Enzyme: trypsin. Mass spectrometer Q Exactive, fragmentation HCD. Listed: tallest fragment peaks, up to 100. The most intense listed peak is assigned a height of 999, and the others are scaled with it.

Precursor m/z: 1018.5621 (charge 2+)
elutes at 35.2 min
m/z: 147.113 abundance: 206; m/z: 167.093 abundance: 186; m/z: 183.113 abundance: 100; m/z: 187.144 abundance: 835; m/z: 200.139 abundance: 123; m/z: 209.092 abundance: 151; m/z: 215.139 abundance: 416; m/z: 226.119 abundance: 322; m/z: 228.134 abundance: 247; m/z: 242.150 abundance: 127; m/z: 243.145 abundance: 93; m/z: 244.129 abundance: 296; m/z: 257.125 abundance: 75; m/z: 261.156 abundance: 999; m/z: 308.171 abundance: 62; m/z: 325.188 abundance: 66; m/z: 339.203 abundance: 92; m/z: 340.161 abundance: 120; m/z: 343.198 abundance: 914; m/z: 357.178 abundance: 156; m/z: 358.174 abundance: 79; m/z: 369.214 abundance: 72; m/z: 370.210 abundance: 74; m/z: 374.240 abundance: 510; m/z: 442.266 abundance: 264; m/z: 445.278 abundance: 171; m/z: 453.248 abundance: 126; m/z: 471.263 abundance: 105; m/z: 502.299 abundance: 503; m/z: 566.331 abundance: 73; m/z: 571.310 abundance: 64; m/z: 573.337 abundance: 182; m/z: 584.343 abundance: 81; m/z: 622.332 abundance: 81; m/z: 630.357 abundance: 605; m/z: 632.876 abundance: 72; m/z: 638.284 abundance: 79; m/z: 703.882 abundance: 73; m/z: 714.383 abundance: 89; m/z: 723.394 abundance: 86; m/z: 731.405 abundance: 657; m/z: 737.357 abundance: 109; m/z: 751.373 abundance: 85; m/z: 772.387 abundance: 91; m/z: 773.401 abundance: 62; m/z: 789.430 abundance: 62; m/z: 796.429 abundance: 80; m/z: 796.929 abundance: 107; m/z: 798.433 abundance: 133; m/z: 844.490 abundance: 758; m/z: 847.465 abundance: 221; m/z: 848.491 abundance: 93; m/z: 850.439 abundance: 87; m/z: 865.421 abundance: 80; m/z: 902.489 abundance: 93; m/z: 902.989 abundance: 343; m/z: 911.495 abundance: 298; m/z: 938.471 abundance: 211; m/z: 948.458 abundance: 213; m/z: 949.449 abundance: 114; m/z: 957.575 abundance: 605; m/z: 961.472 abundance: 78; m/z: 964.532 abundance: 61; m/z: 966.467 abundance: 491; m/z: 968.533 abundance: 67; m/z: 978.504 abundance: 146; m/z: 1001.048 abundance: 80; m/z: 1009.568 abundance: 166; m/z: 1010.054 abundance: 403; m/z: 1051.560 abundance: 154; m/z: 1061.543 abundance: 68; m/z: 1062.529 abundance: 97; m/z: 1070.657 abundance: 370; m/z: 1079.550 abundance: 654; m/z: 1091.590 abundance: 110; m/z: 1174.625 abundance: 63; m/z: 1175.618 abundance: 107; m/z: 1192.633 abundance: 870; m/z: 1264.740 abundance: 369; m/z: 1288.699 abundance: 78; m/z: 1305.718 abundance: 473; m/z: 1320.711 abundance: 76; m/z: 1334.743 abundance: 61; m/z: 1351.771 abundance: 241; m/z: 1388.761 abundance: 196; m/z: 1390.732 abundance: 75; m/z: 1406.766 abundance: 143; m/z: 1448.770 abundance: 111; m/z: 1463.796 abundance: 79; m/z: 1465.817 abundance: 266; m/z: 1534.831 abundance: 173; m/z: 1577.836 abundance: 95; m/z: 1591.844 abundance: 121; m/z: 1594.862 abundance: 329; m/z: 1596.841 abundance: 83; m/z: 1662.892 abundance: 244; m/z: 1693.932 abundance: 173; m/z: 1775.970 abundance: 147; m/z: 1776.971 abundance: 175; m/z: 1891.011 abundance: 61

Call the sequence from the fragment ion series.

A precursor at m/z 1018.5621 with charge 2+ means a neutral mass of 2035.110 Da.

The y series goes from the C-terminus, and its starting value is water plus a proton (19.018):
y1 147.113: +128.095 = K
y2 261.156: +114.043 = N
y3 374.240: +113.084 = L/I
y4 445.278: +71.038 = A
y5 502.299: +57.021 = G
y6 573.337: +71.038 = A
y7 630.357: +57.020 = G
y8 731.405: +101.048 = T
y9 844.490: +113.085 = L/I
y10 957.575: +113.085 = L/I
y11 1070.657: +113.082 = L/I
y12 1264.740: +194.083 = H(+57.02)
y13 1351.771: +87.031 = S
y14 1465.817: +114.046 = N
y15 1594.862: +129.045 = E
y16 1693.932: +99.070 = V
Delta mass, final y ion to intact peptide (MH+): 342.18 = a gap, perhaps R + W

b ladder, read from the N-terminal end, beginning with a proton (1.007):
b2 215.139: +214.132 = a gap, perhaps L/I + T
b3 343.198: +128.059 = Q
b4 442.266: +99.068 = V
b5 571.310: +129.044 = E
b7 772.387: +201.077 = a gap, perhaps N + S
b8 966.467: +194.080 = H(+57.02)
b9 1079.550: +113.083 = L/I
b10 1192.633: +113.083 = L/I
b11 1305.718: +113.085 = L/I
b12 1406.766: +101.048 = T
b13 1463.796: +57.030 = G
b14 1534.831: +71.035 = A
b15 1591.844: +57.013 = G
b16 1662.892: +71.048 = A
b17 1775.970: +113.078 = L/I
Spacing between the final b ion and MH+ minus water: 242.14 = a gap, perhaps E + L/I, or K + N

These singly charged ions give only part of the sequence: (214.132 Da)QVENSH(+57.02)LLLTGAGALNK. Mass does not tell L from I, so L stands for either.

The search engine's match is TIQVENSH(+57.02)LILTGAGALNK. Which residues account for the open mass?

214.132: TI, 214.132 by calculation
Calculated mass 2035.106 Da; observed 2035.110 Da.

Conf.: high
Fragment annotation: 147.113 -> y(1) | 187.144 -> a(2) | 200.139 -> internal QV-CO | 215.139 -> b(2) | 228.134 -> internal QV | 242.150 -> internal IQ | 243.145 -> y(2)-H2O | 244.129 -> y(2)-NH3 | 257.125 -> internal GAGA | 261.156 -> y(2) | 308.171 -> internal H(+57.02)L | 325.188 -> b(3)-H2O | 343.198 -> b(3) | 357.178 -> internal QVE | 374.240 -> y(3) | 442.266 -> b(4) | 445.278 -> y(4) | 502.299 -> y(5) | 571.310 -> b(5) | 573.337 -> y(6) | 630.357 -> y(7) | 632.876 -> y(12)(2+) | 703.882 -> b(12)(2+) | 714.383 -> y(8)-NH3 | 723.394 -> b(13)-H2O(2+) | 731.405 -> y(8) | 772.387 -> b(7) | 796.429 -> b(15)(2+) | 796.929 -> b(15)(2+) 13C | 844.490 -> y(9) | 847.465 -> y(16)(2+) | 902.489 -> y(17)-H2O(2+) | 902.989 -> y(17)-NH3(2+) | 911.495 -> y(17)(2+) | 938.471 -> a(8) | 948.458 -> b(8)-H2O | 949.449 -> b(8)-NH3 | 957.575 -> y(10) | 966.467 -> b(8) | 1010.054 -> precursor-NH3(2+) | 1051.560 -> a(9) | 1061.543 -> b(9)-H2O | 1062.529 -> b(9)-NH3 | 1070.657 -> y(11) | 1079.550 -> b(9) | 1174.625 -> b(10)-H2O | 1175.618 -> b(10)-NH3 | 1192.633 -> b(10) | 1264.740 -> y(12) | 1288.699 -> b(11)-NH3 | 1305.718 -> b(11) | 1334.743 -> y(13)-NH3 | 1351.771 -> y(13) | 1388.761 -> b(12)-H2O | 1406.766 -> b(12) | 1463.796 -> b(13) | 1465.817 -> y(14) | 1534.831 -> b(14) | 1577.836 -> y(15)-NH3 | 1591.844 -> b(15) | 1594.862 -> y(15) | 1662.892 -> b(16) | 1693.932 -> y(16) | 1775.970 -> b(17) | 1776.971 -> b(17) 13C